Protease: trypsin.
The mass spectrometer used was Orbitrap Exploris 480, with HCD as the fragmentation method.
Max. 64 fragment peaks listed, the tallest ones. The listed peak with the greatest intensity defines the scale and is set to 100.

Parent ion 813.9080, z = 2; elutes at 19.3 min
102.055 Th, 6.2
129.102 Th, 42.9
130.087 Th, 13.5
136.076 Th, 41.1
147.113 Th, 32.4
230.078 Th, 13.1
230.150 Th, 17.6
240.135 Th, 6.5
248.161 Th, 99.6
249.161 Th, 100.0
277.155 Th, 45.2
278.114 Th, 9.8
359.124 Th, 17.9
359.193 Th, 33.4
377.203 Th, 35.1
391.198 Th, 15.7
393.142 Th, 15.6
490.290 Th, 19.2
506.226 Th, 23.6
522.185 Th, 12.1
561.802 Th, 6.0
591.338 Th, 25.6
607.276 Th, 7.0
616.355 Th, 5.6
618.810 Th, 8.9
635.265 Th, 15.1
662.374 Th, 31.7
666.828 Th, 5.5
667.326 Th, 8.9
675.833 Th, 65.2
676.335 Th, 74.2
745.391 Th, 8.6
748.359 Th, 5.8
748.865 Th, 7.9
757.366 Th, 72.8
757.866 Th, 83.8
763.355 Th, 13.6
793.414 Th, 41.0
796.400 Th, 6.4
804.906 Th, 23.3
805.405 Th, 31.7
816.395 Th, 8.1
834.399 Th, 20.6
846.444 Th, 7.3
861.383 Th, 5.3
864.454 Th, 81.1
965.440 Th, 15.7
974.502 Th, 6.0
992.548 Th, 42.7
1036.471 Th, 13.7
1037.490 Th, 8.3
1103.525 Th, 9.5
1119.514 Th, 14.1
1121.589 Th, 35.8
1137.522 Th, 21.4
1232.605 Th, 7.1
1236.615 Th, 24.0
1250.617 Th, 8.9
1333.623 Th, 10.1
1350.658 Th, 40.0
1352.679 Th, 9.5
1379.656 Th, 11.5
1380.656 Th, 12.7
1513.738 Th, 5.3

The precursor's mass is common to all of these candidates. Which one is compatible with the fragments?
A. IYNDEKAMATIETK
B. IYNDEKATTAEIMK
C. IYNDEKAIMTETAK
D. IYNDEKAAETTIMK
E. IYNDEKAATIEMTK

Choice A (IYNDEKAMATIETK). b and y ion matches: 27 for A, 17 for B, 17 for C, 17 for D and 19 for E.

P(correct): 99%
Annotation:
y1 +K: 147.113
y2 +T: 248.161
y3 +E: 377.203
y4 +I: 490.290
y5 +T: 591.338
y6 +A: 662.374
y7 +M: 793.414
y8 +A: 864.454
y9 +K: 992.548
y10 +E: 1121.589
y11 +D: 1236.615
y11²⁺: 618.810
y12 +N: 1350.658
y12²⁺: 675.833
y13 +Y: 1513.738
y13²⁺: 757.366
b2 +IY: 277.155
b3 +N: 391.198
b4 +D: 506.226
b5 +E: 635.265
b6 +K: 763.355
b7 +A: 834.399
b8 +M: 965.440
b9 +A: 1036.471
b10 +T: 1137.522
b11 +I: 1250.617
b12 +E: 1379.656
y1-H2O: 129.102
y1-NH3: 130.087
y2-H2O: 230.150
y3-H2O: 359.193
y8-H2O: 846.444
y12-NH3: 1333.623
y12-H2O²⁺: 666.828
y12-NH3²⁺: 667.326
y13-H2O²⁺: 748.359
b7-H2O: 816.395
b10-H2O: 1119.514
b11-H2O: 1232.605
a2: 249.161
a5: 607.276
precursor-H2O²⁺: 804.906
ND internal: 230.078
YN internal: 278.114
YND internal: 393.142
YNDE internal: 522.185
E immonium: 102.055
Y immonium: 136.076
y12²⁺ isotope: 676.335
y13-H2O²⁺ isotope: 748.865
y13²⁺ isotope: 757.866
precursor-H2O²⁺ isotope: 805.405
b12 isotope: 1380.656